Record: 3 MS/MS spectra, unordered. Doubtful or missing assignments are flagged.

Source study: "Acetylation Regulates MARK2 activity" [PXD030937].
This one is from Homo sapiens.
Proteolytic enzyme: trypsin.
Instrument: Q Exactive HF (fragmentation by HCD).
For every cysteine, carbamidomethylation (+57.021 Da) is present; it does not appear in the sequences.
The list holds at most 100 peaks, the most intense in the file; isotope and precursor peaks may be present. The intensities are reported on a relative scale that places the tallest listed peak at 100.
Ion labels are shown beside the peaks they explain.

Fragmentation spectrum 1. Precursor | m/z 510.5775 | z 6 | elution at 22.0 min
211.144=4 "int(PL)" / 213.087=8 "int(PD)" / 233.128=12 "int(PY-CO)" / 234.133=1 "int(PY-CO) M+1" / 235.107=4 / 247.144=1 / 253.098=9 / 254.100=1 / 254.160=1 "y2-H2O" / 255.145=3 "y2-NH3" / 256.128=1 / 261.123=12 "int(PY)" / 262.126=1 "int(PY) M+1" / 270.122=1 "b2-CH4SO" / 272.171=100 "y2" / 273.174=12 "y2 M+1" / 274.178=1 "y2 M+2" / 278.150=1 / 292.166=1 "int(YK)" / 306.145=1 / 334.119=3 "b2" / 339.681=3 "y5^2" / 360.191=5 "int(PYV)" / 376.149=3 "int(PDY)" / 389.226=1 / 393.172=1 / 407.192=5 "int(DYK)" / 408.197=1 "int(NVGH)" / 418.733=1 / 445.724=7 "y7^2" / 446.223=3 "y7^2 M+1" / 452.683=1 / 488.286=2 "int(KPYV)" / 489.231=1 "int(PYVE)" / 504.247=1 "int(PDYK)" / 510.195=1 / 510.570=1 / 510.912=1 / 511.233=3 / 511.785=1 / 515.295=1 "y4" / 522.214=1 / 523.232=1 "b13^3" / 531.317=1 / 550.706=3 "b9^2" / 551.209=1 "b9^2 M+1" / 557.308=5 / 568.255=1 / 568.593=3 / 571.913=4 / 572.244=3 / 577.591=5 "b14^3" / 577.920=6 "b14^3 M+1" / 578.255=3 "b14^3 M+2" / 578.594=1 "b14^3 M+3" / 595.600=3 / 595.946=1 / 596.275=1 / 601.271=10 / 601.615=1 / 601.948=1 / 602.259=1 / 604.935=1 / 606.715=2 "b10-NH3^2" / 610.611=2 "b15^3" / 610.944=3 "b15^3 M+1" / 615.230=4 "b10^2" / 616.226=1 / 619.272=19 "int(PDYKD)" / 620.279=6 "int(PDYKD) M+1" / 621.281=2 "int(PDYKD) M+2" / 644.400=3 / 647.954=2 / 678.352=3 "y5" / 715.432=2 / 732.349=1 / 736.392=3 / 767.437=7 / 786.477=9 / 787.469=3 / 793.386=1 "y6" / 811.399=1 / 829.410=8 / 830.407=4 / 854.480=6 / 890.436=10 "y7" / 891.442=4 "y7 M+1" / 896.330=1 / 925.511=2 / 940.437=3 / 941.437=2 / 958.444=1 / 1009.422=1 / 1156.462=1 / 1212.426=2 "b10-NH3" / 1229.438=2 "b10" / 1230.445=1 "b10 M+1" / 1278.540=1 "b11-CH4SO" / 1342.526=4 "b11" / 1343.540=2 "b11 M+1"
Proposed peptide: WM[Oxidation]NVGHEDDELKPYVEPLPDYKDPR [90%]
Elemental formula: C137H200N34O44S
Matched intensity: 69%
Taxon: Homo sapiens
Neutral mass: 3057.421 Da
Order taken from the database: W1-M2, N3-D9, K12-P13, E16-L18, K22-D23, P24-R25

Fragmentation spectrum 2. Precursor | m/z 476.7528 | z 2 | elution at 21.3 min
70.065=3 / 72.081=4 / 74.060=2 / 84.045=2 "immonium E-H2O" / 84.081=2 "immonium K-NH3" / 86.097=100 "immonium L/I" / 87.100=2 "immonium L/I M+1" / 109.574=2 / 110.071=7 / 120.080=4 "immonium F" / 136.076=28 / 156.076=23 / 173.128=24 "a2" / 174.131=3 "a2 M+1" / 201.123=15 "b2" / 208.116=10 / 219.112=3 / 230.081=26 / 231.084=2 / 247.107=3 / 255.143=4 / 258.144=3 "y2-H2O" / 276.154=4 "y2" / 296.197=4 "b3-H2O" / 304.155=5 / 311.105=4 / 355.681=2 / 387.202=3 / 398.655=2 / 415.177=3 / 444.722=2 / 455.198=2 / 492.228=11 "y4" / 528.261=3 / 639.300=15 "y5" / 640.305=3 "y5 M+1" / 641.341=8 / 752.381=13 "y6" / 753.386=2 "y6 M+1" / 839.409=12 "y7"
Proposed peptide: LSLFSEEK [95%]
Elemental formula: C43H69N9O15
Matched intensity: 59%
Taxon: Homo sapiens
Neutral mass: 951.491 Da
Order taken from the database: S5-E6, E7-K8

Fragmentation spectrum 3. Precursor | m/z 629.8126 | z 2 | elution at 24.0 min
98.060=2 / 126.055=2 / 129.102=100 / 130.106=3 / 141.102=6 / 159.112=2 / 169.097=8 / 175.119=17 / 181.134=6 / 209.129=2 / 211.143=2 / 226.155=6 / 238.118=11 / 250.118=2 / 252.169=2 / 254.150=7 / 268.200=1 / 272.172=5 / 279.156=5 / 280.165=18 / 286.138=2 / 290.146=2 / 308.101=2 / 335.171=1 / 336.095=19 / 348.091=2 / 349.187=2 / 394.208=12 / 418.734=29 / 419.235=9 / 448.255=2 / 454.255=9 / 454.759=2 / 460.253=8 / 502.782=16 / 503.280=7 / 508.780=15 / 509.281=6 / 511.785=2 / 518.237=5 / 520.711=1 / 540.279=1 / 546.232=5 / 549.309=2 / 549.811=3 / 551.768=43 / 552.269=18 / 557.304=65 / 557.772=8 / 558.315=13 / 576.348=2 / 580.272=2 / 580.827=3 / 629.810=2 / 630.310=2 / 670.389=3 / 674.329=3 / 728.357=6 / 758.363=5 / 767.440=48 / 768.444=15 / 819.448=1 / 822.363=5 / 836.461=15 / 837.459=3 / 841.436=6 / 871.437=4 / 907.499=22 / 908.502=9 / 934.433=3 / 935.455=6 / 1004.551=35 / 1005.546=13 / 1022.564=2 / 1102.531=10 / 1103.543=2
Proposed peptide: not identified
Neutral mass: 1257.611 Da